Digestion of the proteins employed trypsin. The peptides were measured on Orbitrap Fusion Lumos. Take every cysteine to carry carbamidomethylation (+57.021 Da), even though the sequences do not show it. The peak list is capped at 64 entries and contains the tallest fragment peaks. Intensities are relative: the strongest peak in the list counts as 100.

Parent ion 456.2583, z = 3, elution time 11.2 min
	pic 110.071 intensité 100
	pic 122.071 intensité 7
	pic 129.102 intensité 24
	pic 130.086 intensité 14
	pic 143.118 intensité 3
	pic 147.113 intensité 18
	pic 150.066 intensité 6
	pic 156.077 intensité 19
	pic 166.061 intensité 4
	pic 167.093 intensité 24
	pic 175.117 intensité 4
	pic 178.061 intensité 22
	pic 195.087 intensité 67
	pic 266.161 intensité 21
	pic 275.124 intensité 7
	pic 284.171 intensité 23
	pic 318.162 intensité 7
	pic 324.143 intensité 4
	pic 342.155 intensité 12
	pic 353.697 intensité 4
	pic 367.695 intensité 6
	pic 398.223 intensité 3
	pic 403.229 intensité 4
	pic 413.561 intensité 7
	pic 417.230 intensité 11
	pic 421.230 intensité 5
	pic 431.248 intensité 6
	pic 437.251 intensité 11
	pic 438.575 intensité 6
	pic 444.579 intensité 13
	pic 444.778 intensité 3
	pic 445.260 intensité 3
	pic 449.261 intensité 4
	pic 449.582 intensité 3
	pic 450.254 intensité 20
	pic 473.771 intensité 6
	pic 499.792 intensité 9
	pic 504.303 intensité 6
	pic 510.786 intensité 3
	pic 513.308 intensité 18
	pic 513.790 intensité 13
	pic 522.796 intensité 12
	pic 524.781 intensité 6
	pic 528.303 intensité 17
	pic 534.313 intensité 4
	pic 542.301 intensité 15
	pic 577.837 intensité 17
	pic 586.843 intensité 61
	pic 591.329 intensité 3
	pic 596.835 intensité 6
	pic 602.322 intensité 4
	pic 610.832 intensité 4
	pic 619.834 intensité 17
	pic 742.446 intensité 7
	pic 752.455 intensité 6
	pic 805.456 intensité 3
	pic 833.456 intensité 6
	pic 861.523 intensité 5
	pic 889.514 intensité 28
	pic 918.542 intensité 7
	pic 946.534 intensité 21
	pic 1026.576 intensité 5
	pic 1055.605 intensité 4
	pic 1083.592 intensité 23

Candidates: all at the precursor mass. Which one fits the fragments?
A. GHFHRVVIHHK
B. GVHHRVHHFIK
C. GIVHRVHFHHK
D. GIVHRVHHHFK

Option A.

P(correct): 0.99
Explained peaks:
110.07 immonium H
129.10 y1-H2O
130.09 y1-NH3
147.11 y1
167.09 a2
195.09 b2
266.16 y2-H2O
275.12 int. HH
284.17 y2
318.16 b5²⁺
324.14 b3-H2O
342.16 b3
367.70 b6²⁺
417.23 b7²⁺
421.23 y3
437.25 y10³⁺
444.78 y7²⁺
450.25 precursor-H2O³⁺
473.77 b8²⁺
513.31 y8²⁺
534.31 y4
542.30 b9²⁺
586.84 y9²⁺
602.32 b10-NH3²⁺
610.83 b10²⁺
805.46 a7
833.46 b7
918.54 a8
946.53 b8
1055.61 a9
1083.59 b9